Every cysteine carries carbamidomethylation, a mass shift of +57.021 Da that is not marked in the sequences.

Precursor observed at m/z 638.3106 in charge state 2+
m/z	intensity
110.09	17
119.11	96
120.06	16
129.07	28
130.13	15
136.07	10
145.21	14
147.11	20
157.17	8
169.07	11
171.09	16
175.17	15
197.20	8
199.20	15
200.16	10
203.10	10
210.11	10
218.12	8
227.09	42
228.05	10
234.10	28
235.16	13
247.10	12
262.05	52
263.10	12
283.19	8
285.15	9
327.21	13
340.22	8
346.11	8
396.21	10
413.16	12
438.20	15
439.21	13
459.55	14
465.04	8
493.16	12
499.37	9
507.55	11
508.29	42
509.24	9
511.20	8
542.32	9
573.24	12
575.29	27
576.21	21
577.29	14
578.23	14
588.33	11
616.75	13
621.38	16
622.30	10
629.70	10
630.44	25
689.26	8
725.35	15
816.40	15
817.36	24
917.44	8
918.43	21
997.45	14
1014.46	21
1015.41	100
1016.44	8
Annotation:
110.09 immonium H
120.06 immonium F
129.07 y1-H2O
147.11 y1
234.10 y2 or a2
262.05 b2
438.20 y4
575.29 y5
816.40 y8
917.44 y9
997.45 y10-NH3
1014.46 y10
Candidate peptides:
1. TCPTGAIHFGSK - confident
Molecular formula: C55H86N16O17S; Theoretical neutral mass: 1274.6078 Da; Precursor mass error: -0.9 ppm; Share of listed intensity explained: 23%; Backbone bonds with an ion: 6 of 11; Precursor neutral mass: 1274.607 Da; Order not fixed by the main ion series: T1-C2, G5-I7, F9-S11

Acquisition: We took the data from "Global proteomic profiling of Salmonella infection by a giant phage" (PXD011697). Organism: Salmonella phage SPN3US. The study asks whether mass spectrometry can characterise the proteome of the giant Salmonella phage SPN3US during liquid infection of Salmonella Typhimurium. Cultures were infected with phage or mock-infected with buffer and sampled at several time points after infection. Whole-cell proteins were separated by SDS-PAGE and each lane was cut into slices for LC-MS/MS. The sample: material: cells; medium: M9CA medium with glucose. Digestion was done with trypsin. Spectra were acquired on Orbitrap Fusion Lumos. Fragment tolerance: 0.5 m/z.